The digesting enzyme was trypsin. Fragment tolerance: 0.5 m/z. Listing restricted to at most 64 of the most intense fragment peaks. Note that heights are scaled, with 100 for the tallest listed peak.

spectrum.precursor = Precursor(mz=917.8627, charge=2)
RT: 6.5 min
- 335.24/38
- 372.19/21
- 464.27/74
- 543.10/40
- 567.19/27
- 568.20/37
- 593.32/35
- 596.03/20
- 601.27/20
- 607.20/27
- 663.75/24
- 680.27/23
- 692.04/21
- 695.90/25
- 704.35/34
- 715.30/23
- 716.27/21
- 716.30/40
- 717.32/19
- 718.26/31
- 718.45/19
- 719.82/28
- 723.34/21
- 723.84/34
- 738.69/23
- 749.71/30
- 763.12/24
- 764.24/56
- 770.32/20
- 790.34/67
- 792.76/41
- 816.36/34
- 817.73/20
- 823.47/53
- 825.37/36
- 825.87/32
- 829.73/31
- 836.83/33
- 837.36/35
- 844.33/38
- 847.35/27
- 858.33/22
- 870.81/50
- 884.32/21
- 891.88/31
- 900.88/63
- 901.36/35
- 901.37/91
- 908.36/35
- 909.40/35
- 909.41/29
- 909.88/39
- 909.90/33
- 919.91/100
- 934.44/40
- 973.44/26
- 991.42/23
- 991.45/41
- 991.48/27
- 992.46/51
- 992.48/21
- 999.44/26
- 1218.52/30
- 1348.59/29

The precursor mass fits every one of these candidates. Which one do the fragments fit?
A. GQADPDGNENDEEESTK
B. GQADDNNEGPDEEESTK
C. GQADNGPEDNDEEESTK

Select B (GQADDNNEGPDEEESTK). b and y ions matched in the spectrum: 7 for A, 13 for B and 8 for C.

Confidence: 0.99
What each peak is: y3 +STK at 335.24; y4 +E at 464.27; y5 +E at 593.32; y7 +DE at 837.36; y8 +P at 934.44; y9 +G at 991.45; y12 +NNE at 1348.59; y15++ +ADD at 825.37; b4 at 372.19; b6 +DN at 601.27; b7 +N at 715.30; b8 +E at 844.33; b9 +G at 901.37; y9-H2O at 973.44; y13-H2O++ at 723.34; b9-NH3 at 884.32